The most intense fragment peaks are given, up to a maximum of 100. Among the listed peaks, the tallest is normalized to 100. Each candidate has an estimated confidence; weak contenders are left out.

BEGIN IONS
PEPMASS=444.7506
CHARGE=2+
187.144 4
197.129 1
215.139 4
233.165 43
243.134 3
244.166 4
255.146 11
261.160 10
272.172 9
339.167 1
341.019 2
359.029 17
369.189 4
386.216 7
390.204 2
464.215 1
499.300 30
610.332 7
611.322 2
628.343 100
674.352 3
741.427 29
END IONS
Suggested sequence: FIEINPR (50%) / FLELNPR (50%)
Mass alone cannot separate the I and L versions.
Explained peaks under the best match: 272.172 = y2; 386.216 = y3; 499.300 = y4; 628.343 = y5; 741.427 = y6; 261.160 = b2; 390.204 = b3; 255.146 = y2-NH3; 369.189 = y3-NH3; 610.332 = y5-H2O; 611.322 = y5-NH3; 233.165 = a2; 215.139 = internal IE-CO; 243.134 = internal IE

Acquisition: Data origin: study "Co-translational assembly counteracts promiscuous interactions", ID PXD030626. Sample: Saccharomyces cerevisiae. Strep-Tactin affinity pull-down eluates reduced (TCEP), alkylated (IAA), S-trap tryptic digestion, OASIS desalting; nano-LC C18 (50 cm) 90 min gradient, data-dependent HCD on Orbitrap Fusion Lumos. Conditions of this sample: material: affinity pull-down eluate. The sample was digested using trypsin. Acquired on Orbitrap Fusion Lumos. Note that fragments of known charge are reported as if singly charged.